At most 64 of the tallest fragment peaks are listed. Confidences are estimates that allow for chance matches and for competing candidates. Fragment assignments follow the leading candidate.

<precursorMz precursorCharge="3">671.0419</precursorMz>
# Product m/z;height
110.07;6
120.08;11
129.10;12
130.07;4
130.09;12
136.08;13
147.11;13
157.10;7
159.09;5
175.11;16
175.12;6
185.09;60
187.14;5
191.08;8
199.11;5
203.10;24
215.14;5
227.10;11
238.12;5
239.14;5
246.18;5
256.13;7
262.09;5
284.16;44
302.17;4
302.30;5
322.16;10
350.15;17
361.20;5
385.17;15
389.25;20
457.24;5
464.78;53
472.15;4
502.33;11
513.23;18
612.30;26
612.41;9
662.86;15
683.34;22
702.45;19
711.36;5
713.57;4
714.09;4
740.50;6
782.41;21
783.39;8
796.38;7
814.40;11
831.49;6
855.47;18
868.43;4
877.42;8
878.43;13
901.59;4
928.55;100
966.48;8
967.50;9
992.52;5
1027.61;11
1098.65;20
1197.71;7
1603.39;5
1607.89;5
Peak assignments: y7 at 928.55, b2-18 at 185.09, y7^2 at 464.78, b3-18 at 284.16, internal PSAEQV at 612.30, b2 at 203.10, y2 at 389.25, y9 at 1098.65, y5 at 702.45, y15^2 at 855.47, internal PSAEQ at 513.23, a2 at 175.11, internal PSAE at 385.17, y1 at 147.11, y1-17 at 130.09, y1-18 at 129.10, y3 at 502.33, b8 at 814.40, y8 at 1027.61, internal PE at 227.10, b10-18 at 966.48, y10 at 1197.71, b8-18 at 796.38, internal PSA at 256.13, y6 at 831.49, internal PE-28 at 199.11, internal PSA-18 at 238.12, b3 at 302.17
Peptide candidates:
- TTVPSAEQVAVPESLLK(gg)K [0.99]
Mods: a diglycine remnant of ubiquitin on K17; Mass error: +2.1 ppm; Explained intensity: 67%; Bonds covered: 11 of 17; Source protein: 60s ribosomal protein l7 (A0A0F7SQN3); Species: Phaffia rhodozyma; Precursor neutral mass: 2010.104 Da; Residues whose order the peaks leave open: P4-Q8, S14-L15

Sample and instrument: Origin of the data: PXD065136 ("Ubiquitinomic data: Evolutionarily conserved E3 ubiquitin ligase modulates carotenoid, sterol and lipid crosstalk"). This one is from Phaffia rhodozyma. Experimental condition: strain: CBS 6938; material: cells; time: 12 h culture; extract: K-ε-GG ubiquitin remnant peptide enrichment. Digestion protease: trypsin. Peptides were fragmented with HCD and the spectra were recorded on Q Exactive HF-X.